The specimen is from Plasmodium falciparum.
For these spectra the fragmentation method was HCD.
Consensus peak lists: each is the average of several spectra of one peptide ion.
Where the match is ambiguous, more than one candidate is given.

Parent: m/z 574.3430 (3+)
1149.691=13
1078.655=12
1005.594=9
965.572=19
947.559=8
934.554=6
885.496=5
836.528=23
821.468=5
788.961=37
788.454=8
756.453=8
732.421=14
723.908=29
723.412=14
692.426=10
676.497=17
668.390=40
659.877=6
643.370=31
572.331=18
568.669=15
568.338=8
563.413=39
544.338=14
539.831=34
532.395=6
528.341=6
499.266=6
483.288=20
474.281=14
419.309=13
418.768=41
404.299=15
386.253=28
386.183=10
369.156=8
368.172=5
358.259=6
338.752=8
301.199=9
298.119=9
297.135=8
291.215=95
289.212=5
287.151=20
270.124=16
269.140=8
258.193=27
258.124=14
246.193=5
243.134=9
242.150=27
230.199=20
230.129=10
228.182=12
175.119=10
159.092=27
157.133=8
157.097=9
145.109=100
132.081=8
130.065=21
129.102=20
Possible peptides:
1. (itraq4)-LQWALEC(cam)LK(itraq4)K(itraq4): very high
Mods: an iTRAQ 4-plex tag on the N-terminus, carbamidomethylation on C7, an iTRAQ 4-plex tag on K9 and an iTRAQ 4-plex tag on K10; Share of listed intensity explained: 71%; Cleavages seen: 9 of 9; Source protein: Aminopeptidase N (M1AAP, O96935)
Interpreted peaks: 145.109 -> tag ion, 159.092 -> imm(W), 230.129 -> int WA-CO, 230.199 -> a1, 243.134 -> int LE, 258.124 -> int WA, 258.193 -> b1, 291.215 -> y1, 338.752 -> y3++, 358.259 -> a2, 386.183 -> int QWA, 386.253 -> b2, 418.768 -> y4++, 474.281 -> y5-H2O++, 483.288 -> y5++, 499.266 -> int QWAL, 539.831 -> y6++, 544.338 -> a3, 563.413 -> y2, 568.338 -> prec-H2O+++, 568.669 -> prec-NH3+++, 572.331 -> b3, 643.370 -> b4, 659.877 -> y8-NH3++, 668.390 -> y8++, 676.497 -> y3, 723.412 -> y9-H2O++, 723.908 -> y9-NH3++, 732.421 -> y9++, 756.453 -> b5, 836.528 -> y4, 885.496 -> b6, 947.559 -> y5-H2O, 965.572 -> y5, 1078.655 -> y6, 1149.691 -> y7